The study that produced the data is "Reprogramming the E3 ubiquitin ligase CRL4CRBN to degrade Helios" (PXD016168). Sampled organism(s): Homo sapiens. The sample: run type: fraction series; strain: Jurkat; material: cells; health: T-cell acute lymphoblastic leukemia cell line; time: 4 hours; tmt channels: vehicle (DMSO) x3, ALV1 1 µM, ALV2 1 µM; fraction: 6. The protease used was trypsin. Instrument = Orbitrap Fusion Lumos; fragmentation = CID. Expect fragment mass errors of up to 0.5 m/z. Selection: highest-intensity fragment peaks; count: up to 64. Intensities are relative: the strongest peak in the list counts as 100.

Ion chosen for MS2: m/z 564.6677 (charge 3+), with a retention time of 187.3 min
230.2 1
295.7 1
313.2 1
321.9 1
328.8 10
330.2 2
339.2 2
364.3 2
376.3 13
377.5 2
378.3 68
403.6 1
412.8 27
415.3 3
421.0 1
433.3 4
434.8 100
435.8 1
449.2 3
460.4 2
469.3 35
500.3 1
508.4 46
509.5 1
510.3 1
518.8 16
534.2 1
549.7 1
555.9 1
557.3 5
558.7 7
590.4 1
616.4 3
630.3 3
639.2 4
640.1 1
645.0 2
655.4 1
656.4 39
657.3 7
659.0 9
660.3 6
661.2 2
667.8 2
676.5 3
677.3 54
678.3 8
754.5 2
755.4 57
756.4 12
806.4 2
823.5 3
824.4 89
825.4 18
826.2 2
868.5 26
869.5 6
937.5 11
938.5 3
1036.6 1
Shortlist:
#1 [TMT6plex]-GNVGVVLFN[Ammonia-loss]FGK[TMT6plex] | 0.75
Neutral mass: 1690.981 Da
Marked peaks: [(376.3, "y1"), (433.3, "y2"), (677.3, "y4"), (339.2, "y4²⁺"), (824.4, "y5"), (412.8, "y5²⁺"), (937.5, "y6"), (469.3, "y6²⁺"), (1036.6, "y7"), (518.8, "y7²⁺"), (557.3, "b4"), (656.4, "b5"), (328.8, "b5²⁺"), (755.4, "b6"), (378.3, "b6²⁺"), (868.5, "b7"), (434.8, "b7²⁺"), (508.4, "b8²⁺"), (630.3, "b10²⁺"), (659.0, "b11²⁺"), (415.3, "y2-H2O"), (660.3, "y4-NH3"), (806.4, "y5-H2O"), (558.7, "precursor-H2O³⁺"), (657.3, "b5 iso1"), (661.2, "y4-NH3 iso1"), (678.3, "y4 iso1"), (756.4, "b6 iso1"), (825.4, "y5 iso1"), (869.5, "b7 iso1"), (938.5, "y6 iso1")]